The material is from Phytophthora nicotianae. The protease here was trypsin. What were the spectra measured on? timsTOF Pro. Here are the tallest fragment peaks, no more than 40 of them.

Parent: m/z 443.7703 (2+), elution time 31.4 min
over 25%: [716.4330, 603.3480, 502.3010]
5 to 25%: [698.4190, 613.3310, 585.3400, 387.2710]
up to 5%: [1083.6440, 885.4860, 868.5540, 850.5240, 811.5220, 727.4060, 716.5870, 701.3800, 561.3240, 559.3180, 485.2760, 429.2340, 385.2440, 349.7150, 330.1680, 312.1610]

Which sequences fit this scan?
GLLTDLVR, almost certain, 99%

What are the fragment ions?
| m/z | ion |
|---|---|
| 387.2710 | y3 |
| 502.3010 | y4 |
| 603.3480 | y5 |
| 716.4330 | y6 |
| 385.2440 | b4 |
| 485.2760 | y4-NH3 |
| 585.3400 | y5-H2O |
| 698.4190 | y6-H2O |
| 349.7150 | y6-H2O 2+ |
| 330.1680 | internal-LTD |
| 429.2340 | internal-TDLV |

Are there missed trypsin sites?
Zero missed sites.

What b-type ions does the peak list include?
b4.